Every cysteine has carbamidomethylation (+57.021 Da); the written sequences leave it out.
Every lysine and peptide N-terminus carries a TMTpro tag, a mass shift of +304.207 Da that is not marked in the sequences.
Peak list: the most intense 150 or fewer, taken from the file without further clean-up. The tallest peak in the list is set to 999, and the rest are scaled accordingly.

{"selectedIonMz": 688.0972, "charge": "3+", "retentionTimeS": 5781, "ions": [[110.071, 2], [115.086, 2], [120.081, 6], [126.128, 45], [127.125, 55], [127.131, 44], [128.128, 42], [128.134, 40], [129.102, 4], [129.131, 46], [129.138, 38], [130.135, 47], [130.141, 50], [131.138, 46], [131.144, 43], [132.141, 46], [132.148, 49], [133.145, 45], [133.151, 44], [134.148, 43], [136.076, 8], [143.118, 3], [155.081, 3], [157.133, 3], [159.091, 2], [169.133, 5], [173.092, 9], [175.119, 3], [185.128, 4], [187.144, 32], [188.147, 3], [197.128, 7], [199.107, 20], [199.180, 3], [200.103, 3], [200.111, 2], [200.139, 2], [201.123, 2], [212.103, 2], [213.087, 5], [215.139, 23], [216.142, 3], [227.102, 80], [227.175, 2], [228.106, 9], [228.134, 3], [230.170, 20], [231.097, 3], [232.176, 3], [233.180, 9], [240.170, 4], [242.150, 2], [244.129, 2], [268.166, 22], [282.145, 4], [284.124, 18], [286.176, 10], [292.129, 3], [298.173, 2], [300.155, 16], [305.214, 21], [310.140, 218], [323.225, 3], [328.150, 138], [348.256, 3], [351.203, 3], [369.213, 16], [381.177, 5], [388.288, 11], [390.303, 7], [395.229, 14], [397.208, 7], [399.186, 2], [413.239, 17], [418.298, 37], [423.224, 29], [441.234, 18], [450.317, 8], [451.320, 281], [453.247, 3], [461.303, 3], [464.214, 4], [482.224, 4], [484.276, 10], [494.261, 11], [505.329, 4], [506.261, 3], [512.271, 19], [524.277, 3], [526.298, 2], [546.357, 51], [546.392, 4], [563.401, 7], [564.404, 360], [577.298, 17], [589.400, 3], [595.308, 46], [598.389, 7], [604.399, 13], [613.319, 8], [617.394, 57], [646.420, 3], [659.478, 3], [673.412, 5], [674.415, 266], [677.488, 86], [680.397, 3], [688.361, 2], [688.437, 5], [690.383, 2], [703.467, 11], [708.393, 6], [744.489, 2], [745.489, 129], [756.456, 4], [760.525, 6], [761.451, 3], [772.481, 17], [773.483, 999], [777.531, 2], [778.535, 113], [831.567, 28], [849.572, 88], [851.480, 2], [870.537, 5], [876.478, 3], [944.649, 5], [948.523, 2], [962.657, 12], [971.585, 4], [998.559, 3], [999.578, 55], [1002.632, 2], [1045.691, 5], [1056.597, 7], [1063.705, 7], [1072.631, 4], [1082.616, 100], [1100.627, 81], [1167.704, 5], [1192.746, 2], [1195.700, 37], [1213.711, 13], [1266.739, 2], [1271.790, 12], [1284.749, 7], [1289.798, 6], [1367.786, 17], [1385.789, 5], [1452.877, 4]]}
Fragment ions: 451.320 = y1 +K, 564.404 = y2 +L, 677.488 = y3 +L, 778.535 = y4 +T, 849.572 = y5 +A, 962.657 = y6 +I, 1063.705 = y7 +T, 1192.746 = y8 +E, 1289.798 = y9 +P, 418.298 = b1 +L, 546.357 = b2 +Q, 617.394 = b3 +A, 674.415 = b4 +G, 773.483 = b5 +V, 870.537 = b6 +P, 999.578 = b7 +E, 1100.627 = b8 +T, 1213.711 = b9 +I, 1284.749 = b10 +A, 1385.789 = b11 +T, 546.392 = y2-H2O, 659.478 = y3-H2O, 760.525 = y4-H2O, 831.567 = y5-H2O, 944.649 = y6-H2O, 1045.691 = y7-H2O, 1271.790 = y9-H2O, 756.456 = b5-NH3, 1082.616 = b8-H2O, 1195.700 = b9-H2O, 1266.739 = b10-H2O, 1367.786 = b11-H2O, 390.303 = a1, 589.400 = a3, 646.420 = a4, 745.489 = a5, 971.585 = a7, 1072.631 = a8, 155.081 = internal-AT-H2O, 157.133 = internal-IA-CO, 169.133 = internal-VP-CO, 173.092 = internal-AT, 185.128 = internal-IA, 187.144 = internal-TI-CO, 197.128 = internal-VP, 199.107 = internal-PE-CO, 199.180 = internal-LL-CO, 200.103 = internal-QA, 213.087 = internal-ET-H2O, 215.139 = internal-TI, 227.102 = internal-PE, 227.175 = internal-LL, 228.134 = internal-AGV, 231.097 = internal-ET, 268.166 = internal-TIA-H2O, 286.176 = internal-TIA, 310.140 = internal-PET-H2O, 328.150 = internal-PET, 441.234 = internal-PETI, 512.271 = internal-PETIA, 613.319 = internal-PETIAT, 305.214 = cleaved tag, 126.128 = reporter, 127.125 = reporter, 127.131 = reporter, 128.128 = reporter, 128.134 = reporter, 129.131 = reporter, 129.138 = reporter, 130.135 = reporter, 130.141 = reporter, 131.138 = reporter, 131.144 = reporter, 132.141 = reporter, 132.148 = reporter, 133.145 = reporter, 133.151 = reporter, 134.148 = reporter, 188.147 = internal-TI-CO+i, 200.111 = internal-PE-CO+i, 216.142 = internal-TI+i, 228.106 = internal-PE+i
Leading candidate: LQAGVPETIATLLK, probability 0.99
Modifications: only the fixed ones
Elemental formula: C82[13C]14H166N18[15N]4O26
Monoisotopic mass: 2061.2695 Da
Precursor error: +0.1 ppm
Share of listed intensity explained: 90%
Backbone bonds with an ion: 13 of 13
Neutral mass: 2061.270 Da
Order not shown by the fragments: none

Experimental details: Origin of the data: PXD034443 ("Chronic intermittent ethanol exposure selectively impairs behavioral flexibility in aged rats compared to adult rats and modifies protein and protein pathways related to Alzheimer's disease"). The sample was sourced from Rattus norvegicus. Recorded for this sample: material: hippocampus; time: young adult (8 weeks old at start); tmt mix: ethanol gavage and water gavage rats; fraction: 17. Peptides were generated by digestion with trypsin. Acquisition was done on Q Exactive HF.